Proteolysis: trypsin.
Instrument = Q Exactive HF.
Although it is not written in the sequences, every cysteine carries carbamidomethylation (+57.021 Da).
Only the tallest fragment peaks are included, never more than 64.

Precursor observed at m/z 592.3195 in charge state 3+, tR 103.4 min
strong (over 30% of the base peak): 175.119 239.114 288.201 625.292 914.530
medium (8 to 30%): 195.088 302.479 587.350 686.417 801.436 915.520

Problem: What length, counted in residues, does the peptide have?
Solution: 16 amino acid residues.

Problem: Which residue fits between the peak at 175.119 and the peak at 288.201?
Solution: The distance between the peaks is 113.082, which fits the residue mass of leucine or isoleucine (L/I), 113.084.

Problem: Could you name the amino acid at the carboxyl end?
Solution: Arginine (R).

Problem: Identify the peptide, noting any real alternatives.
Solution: THDSLAHVLDVIADLR 0.99

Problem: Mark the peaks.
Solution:
175.119 y(1)
288.201 y(2)
587.350 y(5)
686.417 y(6)
801.436 y(7)
914.530 y(8)
239.114 b(2)
625.292 b(6)

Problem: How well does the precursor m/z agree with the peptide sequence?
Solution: -0.4 ppm, based on a calculated m/z of 592.3197.

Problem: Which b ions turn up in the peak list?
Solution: b2 and b6.